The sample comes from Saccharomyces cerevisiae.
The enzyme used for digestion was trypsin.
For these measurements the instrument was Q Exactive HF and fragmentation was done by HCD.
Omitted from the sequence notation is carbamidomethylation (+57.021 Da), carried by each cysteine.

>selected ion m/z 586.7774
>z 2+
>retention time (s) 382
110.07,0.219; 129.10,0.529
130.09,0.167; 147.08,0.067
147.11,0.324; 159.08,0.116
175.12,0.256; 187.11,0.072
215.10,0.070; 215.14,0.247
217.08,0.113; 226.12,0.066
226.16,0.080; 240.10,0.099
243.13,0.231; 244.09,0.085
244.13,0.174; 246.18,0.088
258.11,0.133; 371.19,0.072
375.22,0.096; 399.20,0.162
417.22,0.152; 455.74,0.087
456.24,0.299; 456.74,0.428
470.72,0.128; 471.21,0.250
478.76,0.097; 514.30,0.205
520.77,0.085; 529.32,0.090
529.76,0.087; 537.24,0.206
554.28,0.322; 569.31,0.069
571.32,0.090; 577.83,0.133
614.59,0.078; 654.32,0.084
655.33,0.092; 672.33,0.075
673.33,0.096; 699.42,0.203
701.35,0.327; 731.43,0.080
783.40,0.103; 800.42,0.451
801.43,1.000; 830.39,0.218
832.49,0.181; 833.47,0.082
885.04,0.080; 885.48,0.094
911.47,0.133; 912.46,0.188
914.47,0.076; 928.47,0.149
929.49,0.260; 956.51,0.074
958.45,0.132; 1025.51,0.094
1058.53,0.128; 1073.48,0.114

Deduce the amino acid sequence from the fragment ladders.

The precursor appears at m/z 586.7774 with charge 2+; its neutral mass is 1171.540 Da.

y series, C-terminal residue first, counted from water plus a proton (19.018):
y1 175.12: +156.10 = R
y3 417.22: +242.10 = a gap that could be N + Q
y4 554.28: +137.06 = H
y5 701.35: +147.07 = F
y6 830.39: +129.04 = E
y7 958.45: +128.06 = Q
y8 1073.48: +115.03 = D
Gap between the last y ion and the whole peptide (MH+): 99.07 = V

Putting the steps together: VDQEFH<gap 242.10>R. This is not a full sequence.

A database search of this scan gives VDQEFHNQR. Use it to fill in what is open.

The gap of 242.10 is NQ, calculated 242.102.
The whole peptide comes to 1171.537 Da, against 1171.540 measured.

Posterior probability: 99%
Peak assignments:
110.07	imm H
175.12	y1
187.11	a2
215.10	b2
417.22	y3
470.72	y7-H2O++
471.21	y7-NH3++
537.24	y8++
554.28	y4
701.35	y5
830.39	y6
958.45	y7
1073.48	y8